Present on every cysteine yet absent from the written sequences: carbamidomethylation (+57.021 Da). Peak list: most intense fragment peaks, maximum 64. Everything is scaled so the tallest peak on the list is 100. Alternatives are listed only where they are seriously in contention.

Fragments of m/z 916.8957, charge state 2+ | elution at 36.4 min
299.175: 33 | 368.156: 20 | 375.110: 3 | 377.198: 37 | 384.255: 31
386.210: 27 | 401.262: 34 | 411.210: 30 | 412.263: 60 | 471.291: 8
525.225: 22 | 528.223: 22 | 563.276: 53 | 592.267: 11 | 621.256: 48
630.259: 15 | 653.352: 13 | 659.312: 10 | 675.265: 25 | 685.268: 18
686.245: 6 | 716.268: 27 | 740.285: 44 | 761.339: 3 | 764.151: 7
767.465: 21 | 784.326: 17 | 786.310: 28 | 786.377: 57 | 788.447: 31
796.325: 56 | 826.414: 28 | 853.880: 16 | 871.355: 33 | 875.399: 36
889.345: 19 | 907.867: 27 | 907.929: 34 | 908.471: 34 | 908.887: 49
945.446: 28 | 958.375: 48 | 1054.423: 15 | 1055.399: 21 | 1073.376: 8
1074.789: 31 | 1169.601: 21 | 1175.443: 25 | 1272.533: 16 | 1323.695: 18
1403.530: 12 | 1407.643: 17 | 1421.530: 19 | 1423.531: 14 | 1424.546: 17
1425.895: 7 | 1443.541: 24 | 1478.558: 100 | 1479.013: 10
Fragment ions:
377.198  y3
621.256  y5
784.326  y6
871.355  y7
958.375  y8
1421.530  y12
1478.558  y13
796.325  y14^2+
412.263  b5
659.312  b7
875.399  b9
1055.399  y9-H2O
1403.530  y12-H2O
Candidate peptides: {"AGLIGSCTN[+0.9840]SSYEDMAR": "95%"}
Modified residues: deamidation on N9; Calculated mass: 1831.7717 Da; Mass error: +2.8 ppm; Intensity explained: 32%; Bonds covered: 9 of 16; Source protein: Aconitate hydratase, mitochondrial (CHLRE_01g042750v5, A0A2K3E7I5); Neutral mass: 1831.777 Da; Residues whose order the peaks leave open: A1-L3, S6-C7, T8-N9, E13-D14, M15-R17

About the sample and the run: Protease used: trypsin. Note that the instrument was Q Exactive.